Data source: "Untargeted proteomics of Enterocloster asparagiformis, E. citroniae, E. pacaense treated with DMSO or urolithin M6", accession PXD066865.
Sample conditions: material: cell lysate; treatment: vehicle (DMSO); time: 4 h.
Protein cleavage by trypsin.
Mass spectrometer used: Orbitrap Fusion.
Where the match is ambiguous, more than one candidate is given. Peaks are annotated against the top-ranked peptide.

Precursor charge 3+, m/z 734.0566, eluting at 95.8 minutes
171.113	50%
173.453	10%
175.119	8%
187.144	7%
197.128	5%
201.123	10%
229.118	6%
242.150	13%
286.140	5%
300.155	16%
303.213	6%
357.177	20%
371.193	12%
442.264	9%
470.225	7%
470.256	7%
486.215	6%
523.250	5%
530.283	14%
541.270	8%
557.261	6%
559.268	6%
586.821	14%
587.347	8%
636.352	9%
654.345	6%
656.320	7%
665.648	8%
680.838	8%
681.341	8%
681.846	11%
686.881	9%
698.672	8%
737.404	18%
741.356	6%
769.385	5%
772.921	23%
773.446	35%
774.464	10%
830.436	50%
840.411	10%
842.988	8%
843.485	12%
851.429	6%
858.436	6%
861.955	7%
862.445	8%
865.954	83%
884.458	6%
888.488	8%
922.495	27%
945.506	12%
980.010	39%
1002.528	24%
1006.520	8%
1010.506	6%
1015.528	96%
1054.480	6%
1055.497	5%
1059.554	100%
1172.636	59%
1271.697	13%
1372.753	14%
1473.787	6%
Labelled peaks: y(1) 175.119 | y(2) 303.213 | y(8) 888.488 | y(9) 945.506 | y(10) 1002.528 | y(11) 1059.554 | y(11)²⁺ 530.283 | y(12) 1172.636 | y(12)²⁺ 586.821 | y(13) 1271.697 | y(13)²⁺ 636.352 | y(14) 1372.753 | y(14)²⁺ 686.881 | y(15) 1473.787 | y(15)²⁺ 737.404 | y(16)²⁺ 772.921 | y(17)²⁺ 830.436 | y(18)²⁺ 865.954 | y(19)²⁺ 922.495 | y(20)²⁺ 980.010 | y(21)²⁺ 1015.528 | b(2) 171.113 | b(3) 242.150 | b(4) 357.177 | b(5) 470.256 | b(7) 656.320 | y(21)-H2O²⁺ 1006.520 | b(11)-H2O 1010.506 | a(5) 442.264 | internal TV 201.123 | internal DL 229.118 | internal VAD 286.140 | internal ADL 300.155 | internal ADLA 371.193
Top hit: AVADLADATTVIGGGDSVNAVKR
Confidence in the match: secure, 99%
Mods: none | Theoretical neutral mass: 2199.1495 Da | Error: -0.7 ppm | Explained intensity: 76% | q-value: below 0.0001 | Protein's organism: Enterocloster citroniae | Measured neutral mass: 2199.148 Da